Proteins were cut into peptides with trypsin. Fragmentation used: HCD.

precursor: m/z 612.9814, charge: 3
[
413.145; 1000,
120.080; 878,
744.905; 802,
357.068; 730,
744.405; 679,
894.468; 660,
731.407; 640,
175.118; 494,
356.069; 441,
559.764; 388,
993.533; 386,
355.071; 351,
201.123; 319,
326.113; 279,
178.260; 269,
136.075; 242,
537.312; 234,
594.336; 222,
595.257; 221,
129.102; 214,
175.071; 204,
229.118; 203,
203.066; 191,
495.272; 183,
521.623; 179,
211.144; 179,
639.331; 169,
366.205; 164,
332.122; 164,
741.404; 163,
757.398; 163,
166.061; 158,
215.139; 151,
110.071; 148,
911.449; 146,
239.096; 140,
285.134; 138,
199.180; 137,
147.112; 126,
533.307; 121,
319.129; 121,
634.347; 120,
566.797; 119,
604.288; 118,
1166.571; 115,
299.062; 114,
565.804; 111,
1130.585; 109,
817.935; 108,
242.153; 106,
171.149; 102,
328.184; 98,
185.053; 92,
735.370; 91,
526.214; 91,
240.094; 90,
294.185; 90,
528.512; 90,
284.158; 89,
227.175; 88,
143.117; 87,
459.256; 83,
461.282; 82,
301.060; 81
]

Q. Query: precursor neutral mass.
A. Applying (m/z − 1.00728) × 3 yields 1835.922 Da.

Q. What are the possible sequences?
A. DSFPIFHVYPTSSLAR (prob. 99%)

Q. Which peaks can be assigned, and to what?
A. H immonium at 110.071, F immonium at 120.080, Y immonium at 136.075, a2 at 175.071, y1 at 175.118, b2-H2O at 185.053, b2 at 203.066, b3-H2O at 332.122, y7++ at 366.205, internal-PIFH at 495.272, y5 at 533.307, y10++ at 565.804, internal-PIFHV at 594.336, y6 at 634.347, y11++ at 639.331, y7 at 731.407, y13++ at 744.405, y13++ M+1 at 744.905, internal-PIFHVY at 757.398, y14++ at 817.935, y8 at 894.468, y9 at 993.533, y10 at 1130.585

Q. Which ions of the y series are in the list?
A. y1, y5, y6, y7, y8, y9, y10, y11, y13 and y14.

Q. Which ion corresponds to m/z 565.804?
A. Peak at m/z 565.804, assigned y10++: the last 10 residues (HVYPTSSLAR), charge 2+.

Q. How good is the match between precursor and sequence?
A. theoretical_mz=612.9808; error=+0.9 ppm.

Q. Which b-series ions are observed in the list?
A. b2.